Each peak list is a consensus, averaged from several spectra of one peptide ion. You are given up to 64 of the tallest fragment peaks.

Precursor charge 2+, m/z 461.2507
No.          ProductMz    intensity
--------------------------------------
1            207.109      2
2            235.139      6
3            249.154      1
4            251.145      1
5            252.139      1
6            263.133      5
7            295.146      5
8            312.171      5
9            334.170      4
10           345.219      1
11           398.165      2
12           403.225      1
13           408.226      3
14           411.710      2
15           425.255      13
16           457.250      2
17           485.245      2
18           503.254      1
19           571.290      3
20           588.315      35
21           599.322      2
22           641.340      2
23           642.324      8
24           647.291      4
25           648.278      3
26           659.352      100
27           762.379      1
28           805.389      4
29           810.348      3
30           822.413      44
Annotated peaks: [(312.171, "y2"), (425.255, "y3"), (588.315, "y4"), (659.352, "y5"), (822.413, "y6"), (411.710, "y6²⁺"), (263.133, "b2"), (334.170, "b3"), (295.146, "y2-NH3"), (408.226, "y3-NH3"), (571.290, "y4-NH3"), (642.324, "y5-NH3"), (805.389, "y6-NH3"), (235.139, "a2"), (251.145, "internal IH"), (398.165, "internal YAY"), (485.245, "internal AYIH")]
Proposed peptide: VYAYIHR [secure, 99%]
Molecular formula: C44H64N12O10
Theoretical neutral mass: 920.4868 Da
Share of listed intensity explained: 91%
Residues the ladder does not order: H6-R7

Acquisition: The sample is from Zea mays. Tandem mass spectra were obtained by CID.